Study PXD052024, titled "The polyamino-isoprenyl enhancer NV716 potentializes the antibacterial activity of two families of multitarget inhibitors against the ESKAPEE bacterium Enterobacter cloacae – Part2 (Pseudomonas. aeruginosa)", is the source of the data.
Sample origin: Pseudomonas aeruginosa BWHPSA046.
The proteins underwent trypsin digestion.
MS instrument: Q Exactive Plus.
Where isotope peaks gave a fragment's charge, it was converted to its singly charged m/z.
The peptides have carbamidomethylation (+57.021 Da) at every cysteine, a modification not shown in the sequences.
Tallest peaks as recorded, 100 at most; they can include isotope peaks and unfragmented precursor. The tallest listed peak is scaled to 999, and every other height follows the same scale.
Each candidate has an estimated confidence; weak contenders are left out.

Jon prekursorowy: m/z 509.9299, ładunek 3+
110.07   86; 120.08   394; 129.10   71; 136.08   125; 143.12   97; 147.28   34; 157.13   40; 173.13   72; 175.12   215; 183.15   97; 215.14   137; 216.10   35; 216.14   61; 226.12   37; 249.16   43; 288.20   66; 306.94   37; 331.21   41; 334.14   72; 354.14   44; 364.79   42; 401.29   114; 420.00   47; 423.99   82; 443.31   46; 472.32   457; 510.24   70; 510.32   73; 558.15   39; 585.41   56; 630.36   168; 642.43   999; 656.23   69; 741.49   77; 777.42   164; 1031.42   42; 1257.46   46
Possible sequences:
- GDNEEQNVGIALLR (prob. 99%)
Theoretical neutral mass: 1526.7689 Da; Share of listed intensity explained: 45%; Bonds covered: 7 of 13; Protein match: Chaperonin GroEL (groEL, P30718); Location: 431-444; Organism: Pseudomonas aeruginosa; Neutral mass: 1526.768 Da; Order not shown by the fragments: G1-N7
Peaks accounted for:
y1	175.12
y2	288.20
y3	401.29
y4	472.32
y5	585.41
y6	642.43
y7	741.49